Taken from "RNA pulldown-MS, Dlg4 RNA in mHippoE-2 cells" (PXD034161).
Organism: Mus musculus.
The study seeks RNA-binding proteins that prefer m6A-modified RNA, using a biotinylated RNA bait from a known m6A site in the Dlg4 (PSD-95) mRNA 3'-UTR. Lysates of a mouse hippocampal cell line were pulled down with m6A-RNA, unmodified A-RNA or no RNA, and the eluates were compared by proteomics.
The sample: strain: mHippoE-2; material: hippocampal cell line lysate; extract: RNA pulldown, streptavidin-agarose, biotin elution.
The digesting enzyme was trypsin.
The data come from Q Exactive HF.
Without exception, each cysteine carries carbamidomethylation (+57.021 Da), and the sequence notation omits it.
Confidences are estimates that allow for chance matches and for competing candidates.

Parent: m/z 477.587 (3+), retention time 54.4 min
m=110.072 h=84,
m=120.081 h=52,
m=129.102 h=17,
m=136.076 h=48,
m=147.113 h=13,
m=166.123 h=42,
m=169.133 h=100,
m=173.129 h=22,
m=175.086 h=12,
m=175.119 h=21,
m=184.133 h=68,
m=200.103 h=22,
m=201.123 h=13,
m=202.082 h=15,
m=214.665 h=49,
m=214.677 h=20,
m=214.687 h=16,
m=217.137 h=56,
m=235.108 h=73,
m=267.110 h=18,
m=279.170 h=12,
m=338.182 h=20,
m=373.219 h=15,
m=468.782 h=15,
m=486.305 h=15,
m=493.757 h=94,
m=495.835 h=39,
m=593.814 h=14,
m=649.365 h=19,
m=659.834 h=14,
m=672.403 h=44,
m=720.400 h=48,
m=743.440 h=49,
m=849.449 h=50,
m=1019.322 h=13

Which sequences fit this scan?
LMSLHEAYITPR
Probability: 99%

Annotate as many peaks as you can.
Imm-H 110.072
Imm-Y 136.076
y_1+ 175.119
a_2+ 217.137
internal SLH 338.182
y_3+ 373.219
y_4+ 486.305
y_8++ 493.757
y_10++ 593.814
y_5+ 649.365
y_6+ 720.400
y_7+ 849.449

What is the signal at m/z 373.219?
At m/z 373.219 the ion is y_3+, which denotes the last 3 residues (TPR), charge 1+.

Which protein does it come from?
Striated muscle-specific serine/threonine-protein kinase (Speg, Q62407), residues 3017 to 3028.